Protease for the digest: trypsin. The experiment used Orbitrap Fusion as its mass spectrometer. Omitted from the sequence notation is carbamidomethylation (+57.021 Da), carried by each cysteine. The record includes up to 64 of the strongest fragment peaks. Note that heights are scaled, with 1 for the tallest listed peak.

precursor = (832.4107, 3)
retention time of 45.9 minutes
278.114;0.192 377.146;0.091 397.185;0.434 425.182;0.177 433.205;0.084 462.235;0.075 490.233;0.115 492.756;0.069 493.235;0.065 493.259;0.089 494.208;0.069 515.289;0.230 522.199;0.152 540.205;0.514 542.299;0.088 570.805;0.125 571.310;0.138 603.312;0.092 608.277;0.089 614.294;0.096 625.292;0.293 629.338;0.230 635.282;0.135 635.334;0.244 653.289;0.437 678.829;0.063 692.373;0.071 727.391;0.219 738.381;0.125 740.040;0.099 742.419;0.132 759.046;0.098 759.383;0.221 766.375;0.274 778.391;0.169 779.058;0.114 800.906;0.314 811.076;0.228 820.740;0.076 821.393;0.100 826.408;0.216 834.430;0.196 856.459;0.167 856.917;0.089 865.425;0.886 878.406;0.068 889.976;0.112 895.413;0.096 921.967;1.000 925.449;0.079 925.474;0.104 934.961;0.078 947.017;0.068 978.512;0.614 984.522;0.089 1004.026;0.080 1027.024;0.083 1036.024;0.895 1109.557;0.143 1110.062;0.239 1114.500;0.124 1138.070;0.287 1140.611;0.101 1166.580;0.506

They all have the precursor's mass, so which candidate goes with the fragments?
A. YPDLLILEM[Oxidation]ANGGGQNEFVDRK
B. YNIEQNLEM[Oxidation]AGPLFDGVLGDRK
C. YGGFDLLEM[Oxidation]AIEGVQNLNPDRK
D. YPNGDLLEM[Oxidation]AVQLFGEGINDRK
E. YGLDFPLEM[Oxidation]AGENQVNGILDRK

Choose C, YGGFDLLEM[Oxidation]AIEGVQNLNPDRK.

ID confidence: very strong
What each peak is:
y16^2+	921.97
y18^2+	1036.02
y15^2+	865.43
y17^2+	978.51
b5	540.21
y21^2+	1166.58
b6	653.29
a4	397.19
y14^2+	800.91
a6	625.29
y20^2+	1138.07
b7	766.38
y11^2+	635.33
y19^2+ M+1	1110.06
y5	629.34
y4	515.29
p-CH4SO^3+	811.08
y20^3+ M+1	759.38
y13^2+	727.39
p-H2O^3+	826.41
b3	278.11
b4	425.18
y7	856.46
b5-H2O	522.20
y19^2+	1109.56
y10^2+ M+1	571.31
b6-H2O	635.28
y6	742.42
a7	738.38
y10^2+	570.81
y16-CH4SO^2+	889.98
y10	1140.61
y19^3+	740.04
y20^3+	759.05
b8	895.41
internal GGFD	377.15
y15-NH3^2+	856.92
y8	984.52
y9^2+	542.30
internal GFDL	433.21
y18-H2O^2+	1027.02
y18-CH4SO^2+	1004.03
y8^2+	492.76